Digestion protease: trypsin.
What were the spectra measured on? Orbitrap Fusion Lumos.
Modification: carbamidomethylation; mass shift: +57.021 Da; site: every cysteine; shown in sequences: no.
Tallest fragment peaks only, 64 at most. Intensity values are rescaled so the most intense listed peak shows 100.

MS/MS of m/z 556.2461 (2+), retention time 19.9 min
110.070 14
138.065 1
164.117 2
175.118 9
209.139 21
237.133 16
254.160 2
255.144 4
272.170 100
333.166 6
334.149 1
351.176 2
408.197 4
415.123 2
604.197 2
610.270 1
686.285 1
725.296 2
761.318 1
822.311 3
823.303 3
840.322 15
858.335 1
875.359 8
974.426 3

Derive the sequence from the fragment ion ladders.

At charge 2+, a precursor m/z of 556.2461 gives a neutral mass of 1110.478 Da.

From the C-terminus, the y series, with water plus one proton (19.018) as its origin:
y1 175.118: +156.100 = R
y2 272.170: +97.052 = P
y(n) 761.318: +489.148 = a gap of unknown composition
y(n) 875.359: +114.041 = N
y(n) 974.426: +99.067 = V
Taking the last y ion from MH+ leaves 137.06 = H

The b-ion series, read from the N-terminus, with a start of 1.007 (one proton):
b2 237.133: +236.126 = a gap (could be H + V, in either order)
b3 351.176: +114.043 = N
b4 408.197: +57.021 = G
b(n) 610.270: +202.073 = a gap (could be A + M, or D + S, in either order)
b(n) 725.296: +115.026 = D
b(n) 840.322: +115.026 = D
Mass difference, last b ion to MH+ minus H2O: 253.15 = a gap (could be P + R, in either order)

That gives HVNG[202.073]DDPR; these steps do not settle the rest.

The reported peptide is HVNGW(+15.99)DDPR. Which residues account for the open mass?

202.073 Da is W(+15.99), whose residues add up to 202.074.
Whole peptide: calculated 1110.484 Da, measured 1110.478.

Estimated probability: 90%
Assignments: 175.118 y1 | 272.170 y2 | 761.318 y6 | 875.359 y7 | 974.426 y8 | 237.133 b2 | 351.176 b3 | 408.197 b4 | 610.270 b5 | 725.296 b6 | 840.322 b7 | 254.160 y2-18 | 255.144 y2-17 | 686.285 y5-18 | 858.335 y7-17 | 333.166 b3-18 | 334.149 b3-17 | 822.311 b7-18 | 823.303 b7-17 | 209.139 a2 | 110.070 H immonium